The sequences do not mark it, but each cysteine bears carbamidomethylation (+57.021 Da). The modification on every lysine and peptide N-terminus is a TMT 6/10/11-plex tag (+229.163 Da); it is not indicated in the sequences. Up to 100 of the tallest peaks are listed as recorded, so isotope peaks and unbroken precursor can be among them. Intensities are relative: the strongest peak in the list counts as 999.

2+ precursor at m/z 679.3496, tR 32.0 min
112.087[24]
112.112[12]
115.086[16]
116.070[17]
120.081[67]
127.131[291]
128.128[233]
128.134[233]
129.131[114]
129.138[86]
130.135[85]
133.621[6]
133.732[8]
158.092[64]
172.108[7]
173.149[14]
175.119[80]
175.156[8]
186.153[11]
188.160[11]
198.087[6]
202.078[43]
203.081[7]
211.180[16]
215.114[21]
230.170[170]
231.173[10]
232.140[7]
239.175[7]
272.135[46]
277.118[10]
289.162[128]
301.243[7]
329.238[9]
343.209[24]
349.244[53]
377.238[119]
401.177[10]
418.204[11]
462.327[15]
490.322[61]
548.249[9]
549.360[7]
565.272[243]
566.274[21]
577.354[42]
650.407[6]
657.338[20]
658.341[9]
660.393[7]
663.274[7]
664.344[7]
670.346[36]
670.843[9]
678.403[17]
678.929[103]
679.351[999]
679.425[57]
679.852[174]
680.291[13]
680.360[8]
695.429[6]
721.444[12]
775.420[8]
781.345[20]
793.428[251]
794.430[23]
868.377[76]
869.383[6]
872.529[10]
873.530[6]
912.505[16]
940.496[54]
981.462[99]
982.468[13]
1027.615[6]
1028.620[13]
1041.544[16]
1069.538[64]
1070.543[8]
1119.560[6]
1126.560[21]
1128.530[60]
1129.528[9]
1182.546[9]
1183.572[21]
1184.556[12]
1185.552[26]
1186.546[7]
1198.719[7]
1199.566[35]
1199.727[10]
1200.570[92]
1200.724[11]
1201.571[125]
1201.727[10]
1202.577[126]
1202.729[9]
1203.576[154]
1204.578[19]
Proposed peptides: {"FLSTDFEGGR": "almost certain"}
Formula: C58[13C]4H93N14[15N]O19; Theoretical neutral mass: 1356.6877 Da; Error: -2.2 ppm; Share of listed intensity explained: 77%
Peak identities:
- immonium R-NH3, 112.087
- immonium F, 120.081
- reporter ion, 127.131
- reporter ion, 128.128
- reporter ion, 128.134
- reporter ion, 129.131
- reporter ion, 129.138
- reporter ion, 130.135
- y(1)-NH3, 158.092
- y(1), 175.119
- y(2)-NH3, 215.114
- cleaved tag, 230.170
- cleaved tag iso1, 231.173
- y(2), 232.140
- y(3)-NH3, 272.135
- int(FE), 277.118
- y(3), 289.162
- a(1), 349.244
- b(1), 377.238
- y(4)-NH3, 401.177
- y(4), 418.204
- a(2), 462.327
- b(2), 490.322
- y(5)-NH3, 548.249
- a(3), 549.360
- y(5), 565.272
- y(5) iso1, 566.274
- b(3), 577.354
- b(4)-H2O, 660.393
- y(6)-NH3, 663.274
- precursor-H2O 2+, 670.346
- precursor-H2O 2+ iso1, 670.843
- precursor 2+, 679.351
- precursor 2+ iso1, 679.852
- precursor 2+ iso2, 680.360
- b(5)-H2O, 775.420
- y(7), 781.345
- b(5), 793.428
- b(5) iso1, 794.430
- y(8), 868.377
- y(8) iso1, 869.383
- a(6), 912.505
- b(6), 940.496
- y(9), 981.462
- y(9) iso1, 982.468
- a(7), 1041.544
- b(7), 1069.538
- b(7) iso1, 1070.543
- b(8), 1126.560
- b(9), 1183.572

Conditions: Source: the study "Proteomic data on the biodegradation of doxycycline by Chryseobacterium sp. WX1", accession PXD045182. Species sampled: Chryseobacterium sp. P567. Sample details: strain: WX1; material: cells; time: 24 h; medium: doxycycline degradation medium. Protein cleavage by trypsin. Instrument: Orbitrap Exploris 480 (fragmentation by HCD).